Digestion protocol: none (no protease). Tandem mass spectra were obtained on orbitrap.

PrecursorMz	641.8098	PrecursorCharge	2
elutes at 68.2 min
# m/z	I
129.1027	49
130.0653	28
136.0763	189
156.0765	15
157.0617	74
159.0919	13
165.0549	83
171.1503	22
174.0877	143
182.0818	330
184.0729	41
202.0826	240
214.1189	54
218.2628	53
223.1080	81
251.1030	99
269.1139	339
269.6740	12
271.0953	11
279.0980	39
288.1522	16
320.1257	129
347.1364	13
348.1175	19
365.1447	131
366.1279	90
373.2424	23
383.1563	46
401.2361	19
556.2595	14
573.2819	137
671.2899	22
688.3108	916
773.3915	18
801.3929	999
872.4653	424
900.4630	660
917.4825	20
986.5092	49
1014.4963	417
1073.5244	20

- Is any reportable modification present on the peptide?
  No, there is none to report.

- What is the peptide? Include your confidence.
  RMIGDDLVNSY [near certain]

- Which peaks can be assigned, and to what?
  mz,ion
136.0763,imm. Y
174.0877,int(NS-CO)
182.0818,y1
184.0729,int(NS-H2O)
202.0826,int(NS)
214.1189,int(VN)
251.1030,y2-H2O
269.1139,y2
288.1522,b2
365.1447,y3-H2O
366.1279,y3-NH3
373.2424,a3
383.1563,y3
401.2361,b3
556.2595,b5-NH3
573.2819,b5
671.2899,b6-NH3
688.3108,b6
801.3929,b7
872.4653,a8
900.4630,b8
986.5092,a9
1014.4963,b9

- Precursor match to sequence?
  We calculate m/z 641.8084, so the error is +2.1 ppm.

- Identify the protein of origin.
  Retinoblastoma-like protein 1 (RBL1, P28749), residues 189 to 199.

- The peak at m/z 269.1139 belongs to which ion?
  The peak at m/z 269.1139 is assigned to y2, which represents the last 2 residues (SY), charge 1+.